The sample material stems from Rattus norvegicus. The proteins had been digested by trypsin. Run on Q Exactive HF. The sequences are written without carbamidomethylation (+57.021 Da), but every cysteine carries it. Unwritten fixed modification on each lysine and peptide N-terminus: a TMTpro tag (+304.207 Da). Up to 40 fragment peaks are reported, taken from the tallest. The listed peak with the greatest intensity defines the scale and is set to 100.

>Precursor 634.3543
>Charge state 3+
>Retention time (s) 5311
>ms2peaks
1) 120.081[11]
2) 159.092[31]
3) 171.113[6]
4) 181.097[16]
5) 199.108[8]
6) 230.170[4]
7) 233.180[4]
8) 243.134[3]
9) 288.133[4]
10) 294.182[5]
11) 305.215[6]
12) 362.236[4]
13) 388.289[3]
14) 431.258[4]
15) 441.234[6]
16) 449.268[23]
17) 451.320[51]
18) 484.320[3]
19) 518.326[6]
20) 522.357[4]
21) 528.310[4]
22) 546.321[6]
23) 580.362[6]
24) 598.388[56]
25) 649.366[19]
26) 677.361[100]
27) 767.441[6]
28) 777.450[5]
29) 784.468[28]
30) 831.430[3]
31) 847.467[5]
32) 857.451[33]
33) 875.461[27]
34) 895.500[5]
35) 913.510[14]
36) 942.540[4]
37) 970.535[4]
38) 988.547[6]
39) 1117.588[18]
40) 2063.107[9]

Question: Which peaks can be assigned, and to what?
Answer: 451.32 (y1) | 598.39 (y2) | 784.47 (y3) | 913.51 (y4) | 362.24 (b1) | 449.27 (b2) | 546.32 (b3) | 677.36 (b4) | 875.46 (b6) | 988.55 (b7) | 1117.59 (b8) | 767.44 (y3-NH3) | 895.50 (y4-H2O) | 431.26 (b2-H2O) | 528.31 (b3-H2O) | 857.45 (b6-H2O) | 970.54 (b7-H2O) | 518.33 (a3) | 649.37 (a4) | 847.47 (a6) | 171.11 (internal PT-CO) | 181.10 (internal PT-H2O) | 199.11 (internal PT) | 243.13 (internal IE) | 441.23 (internal PTIE) | 120.08 (immonium F) | 159.09 (immonium W) | 305.22 (cleaved tag)

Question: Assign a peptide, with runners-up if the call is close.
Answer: GSPMPTIEWFK [firm]